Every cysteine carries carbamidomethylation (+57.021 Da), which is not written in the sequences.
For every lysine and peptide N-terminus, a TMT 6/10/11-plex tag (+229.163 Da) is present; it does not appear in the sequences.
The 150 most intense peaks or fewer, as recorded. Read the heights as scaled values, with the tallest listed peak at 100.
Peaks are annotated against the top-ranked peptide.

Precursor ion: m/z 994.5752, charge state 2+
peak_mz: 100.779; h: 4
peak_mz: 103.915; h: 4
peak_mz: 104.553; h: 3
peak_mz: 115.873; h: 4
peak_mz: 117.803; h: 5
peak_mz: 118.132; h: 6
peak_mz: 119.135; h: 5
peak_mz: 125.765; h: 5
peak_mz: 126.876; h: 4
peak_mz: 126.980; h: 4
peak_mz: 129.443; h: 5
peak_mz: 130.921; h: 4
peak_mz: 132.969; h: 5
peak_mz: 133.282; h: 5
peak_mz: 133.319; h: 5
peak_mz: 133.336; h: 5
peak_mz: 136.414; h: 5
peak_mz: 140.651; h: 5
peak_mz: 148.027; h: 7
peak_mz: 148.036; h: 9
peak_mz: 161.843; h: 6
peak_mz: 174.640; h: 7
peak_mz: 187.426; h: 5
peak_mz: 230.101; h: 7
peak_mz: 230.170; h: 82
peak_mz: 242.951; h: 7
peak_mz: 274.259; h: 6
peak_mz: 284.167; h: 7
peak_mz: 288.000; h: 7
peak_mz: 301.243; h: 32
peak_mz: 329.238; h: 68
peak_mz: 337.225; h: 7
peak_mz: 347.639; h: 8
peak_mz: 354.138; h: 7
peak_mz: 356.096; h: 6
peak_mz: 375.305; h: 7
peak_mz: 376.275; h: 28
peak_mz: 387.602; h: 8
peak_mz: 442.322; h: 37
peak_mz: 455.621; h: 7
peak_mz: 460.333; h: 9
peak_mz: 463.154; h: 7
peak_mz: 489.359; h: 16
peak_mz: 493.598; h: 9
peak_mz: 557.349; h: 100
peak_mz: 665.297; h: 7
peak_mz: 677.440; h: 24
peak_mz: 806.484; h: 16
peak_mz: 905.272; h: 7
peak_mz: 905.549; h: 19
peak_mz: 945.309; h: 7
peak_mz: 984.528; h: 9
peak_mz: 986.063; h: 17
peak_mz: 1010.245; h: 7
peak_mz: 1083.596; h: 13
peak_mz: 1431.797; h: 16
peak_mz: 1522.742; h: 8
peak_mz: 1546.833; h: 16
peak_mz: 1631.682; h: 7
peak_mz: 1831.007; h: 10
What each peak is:
- y1, 376.275
- y2, 489.359
- y4, 677.440
- y5, 806.484
- y6, 905.549
- y11, 1431.797
- y12, 1546.833
- b1, 329.238
- b2, 442.322
- b3, 557.349
- b7, 984.528
- b8, 1083.596
- a1, 301.243
- parent-NH3 2+, 986.063
- intact tag, 230.170
Assignment: VLN(+0.98)GNQQVVETSLK [very high]
Molecular formula: C81[13C]8H152N20[15N]2O28
Monoisotopic mass: 1987.1356 Da
Bond coverage: 9 of 13
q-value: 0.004
Observed mass: 1987.136 Da
Residues whose order the peaks leave open: G4-Q7, T11-S12

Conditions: organism=Mus musculus. Proteolysis was carried out with trypsin. Measurements were performed with Orbitrap Fusion Lumos as the instrument.